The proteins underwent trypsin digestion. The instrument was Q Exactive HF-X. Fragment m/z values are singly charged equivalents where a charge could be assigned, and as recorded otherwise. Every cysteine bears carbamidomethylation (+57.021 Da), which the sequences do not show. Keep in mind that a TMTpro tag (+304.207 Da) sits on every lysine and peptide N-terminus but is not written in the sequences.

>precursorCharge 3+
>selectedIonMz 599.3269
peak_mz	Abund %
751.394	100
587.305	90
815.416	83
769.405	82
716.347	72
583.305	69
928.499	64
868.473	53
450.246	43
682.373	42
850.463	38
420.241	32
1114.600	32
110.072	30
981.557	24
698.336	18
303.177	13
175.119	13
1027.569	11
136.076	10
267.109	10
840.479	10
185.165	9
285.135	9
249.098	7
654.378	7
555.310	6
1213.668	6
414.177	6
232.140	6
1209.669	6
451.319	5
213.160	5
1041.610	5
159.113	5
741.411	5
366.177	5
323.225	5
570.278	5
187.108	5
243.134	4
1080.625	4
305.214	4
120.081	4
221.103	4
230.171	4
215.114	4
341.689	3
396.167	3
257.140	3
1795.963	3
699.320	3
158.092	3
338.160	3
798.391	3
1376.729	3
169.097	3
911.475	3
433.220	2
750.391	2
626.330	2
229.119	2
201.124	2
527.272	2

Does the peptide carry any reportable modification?
No.

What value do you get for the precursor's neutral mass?
Result 1794.959 Da; calc: (m/z − 1.00728) × 3.

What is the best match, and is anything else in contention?
DYVSVLVEHFAGR
Estimated probability: 99%

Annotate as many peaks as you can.
mz,ion
110.072,immonium H
120.081,immonium F
136.076,immonium Y
158.092,y1-17
159.113,internal VS-28
169.097,internal VS-18
175.119,y1
185.165,internal VL-28
187.108,internal VS
201.124,internal VE-28
213.160,internal VL
215.114,y2-17
229.119,internal VE
232.140,y2
249.098,internal EH-18
257.140,internal HF-28
267.109,internal EH
285.135,internal HF
303.177,y3
305.214,whole tag
366.177,internal VEH
396.167,internal EHF-18
414.177,internal EHF
420.241,b1
433.220,y4-17
450.246,y4
555.310,a2
570.278,y5-17
583.305,b2
587.305,y5
654.378,a3
682.373,b3
698.336,y6-18
699.320,y6-17
716.347,y6
741.411,a4
751.394,b4-18
769.405,b4
798.391,y7-17
815.416,y7
840.479,a5
850.463,b5-18
868.473,b5
911.475,y8-17
928.499,y8
981.557,b6
1027.569,y9
1080.625,b7
1114.600,y10
1209.669,b8
1213.668,y11
1376.729,y12
1795.963,parent

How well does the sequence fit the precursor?
Calculated m/z 599.3269 implies an error of 0.0 ppm.